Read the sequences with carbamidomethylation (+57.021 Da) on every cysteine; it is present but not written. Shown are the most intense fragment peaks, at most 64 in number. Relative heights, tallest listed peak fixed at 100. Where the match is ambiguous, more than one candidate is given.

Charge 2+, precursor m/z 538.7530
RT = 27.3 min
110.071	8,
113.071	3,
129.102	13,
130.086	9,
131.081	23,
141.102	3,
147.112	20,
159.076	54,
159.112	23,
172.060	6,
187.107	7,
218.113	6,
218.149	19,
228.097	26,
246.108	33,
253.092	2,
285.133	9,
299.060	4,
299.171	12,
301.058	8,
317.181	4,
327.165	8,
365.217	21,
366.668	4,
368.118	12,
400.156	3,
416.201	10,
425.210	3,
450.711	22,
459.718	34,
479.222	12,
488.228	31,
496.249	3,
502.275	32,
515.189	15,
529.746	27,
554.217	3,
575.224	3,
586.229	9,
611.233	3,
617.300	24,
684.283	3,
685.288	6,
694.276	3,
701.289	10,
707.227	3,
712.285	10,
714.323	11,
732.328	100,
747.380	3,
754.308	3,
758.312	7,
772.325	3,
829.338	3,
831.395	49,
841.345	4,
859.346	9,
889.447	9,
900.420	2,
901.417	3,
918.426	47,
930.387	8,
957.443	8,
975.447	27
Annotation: y1 at 147.112, y2 at 218.149, y3 at 365.217, y4 at 502.275, y5 at 617.300, y6 at 732.328, y6 2+ at 366.668, y7 at 831.395, y7 2+ at 416.201, y8 at 918.426, y8 2+ at 459.718, y9 at 975.447, y9 2+ at 488.228, b2 at 159.076, b3 at 246.108, b6 at 575.224, b7 at 712.285, b8 at 859.346, b9 at 930.387, y1-H2O at 129.102, y1-NH3 at 130.086, y6-H2O at 714.323, y8-H2O at 900.420, y8-H2O 2+ at 450.711, y9-H2O at 957.443, y9-H2O 2+ at 479.222, b3-H2O at 228.097, b4-H2O at 327.165, b7-H2O at 694.276, b8-H2O at 841.345, a2 at 131.081, a3 at 218.113, precursor-H2O 2+ at 529.746, int. SV-CO at 159.112, int. SV at 187.107, int. DH at 253.092, int. HF at 285.133, int. DDH at 368.118, int. DDHF at 515.189, imm. H at 110.071
Shortlist: {"TGSVDDHFAK": 0.99}
Calculated mass: 1075.4934 Da
Explained intensity: 87%
Species: Homo sapiens

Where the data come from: Sample source (organism): Homo sapiens. Fragmentation technique: HCD.